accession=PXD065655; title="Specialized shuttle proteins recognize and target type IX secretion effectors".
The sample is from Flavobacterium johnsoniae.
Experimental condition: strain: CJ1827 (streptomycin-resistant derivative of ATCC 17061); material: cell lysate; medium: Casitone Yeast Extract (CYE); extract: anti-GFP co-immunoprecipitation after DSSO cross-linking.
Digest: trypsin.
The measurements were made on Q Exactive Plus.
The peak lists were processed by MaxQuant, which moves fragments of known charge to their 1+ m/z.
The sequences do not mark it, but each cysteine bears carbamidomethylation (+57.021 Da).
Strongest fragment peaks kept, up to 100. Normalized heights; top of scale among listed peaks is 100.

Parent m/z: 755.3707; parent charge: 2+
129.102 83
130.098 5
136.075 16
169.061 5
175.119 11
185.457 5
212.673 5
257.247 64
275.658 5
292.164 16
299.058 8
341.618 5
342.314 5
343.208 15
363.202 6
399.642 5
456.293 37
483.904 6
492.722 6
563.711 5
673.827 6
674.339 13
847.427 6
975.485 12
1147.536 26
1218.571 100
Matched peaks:
immonium Y	136.075
y1	175.119
b2	292.164
y3	343.208
b3	363.202
y4	456.293
y7	847.427
y8	975.485
y10	1147.536
y11	1218.571
Peptide call: YKAGDQEFDLPAR [very strong, 99%]
PTMs: none
Calculated mass: 1508.7260 Da
Error: +0.6 ppm
Intensity explained: 52%
Bond coverage: 7 of 12
From protein: Dipeptidyl-peptidase (SAMN05444388_103407, A0A1M5LBB3)
Precursor neutral mass: 1508.727 Da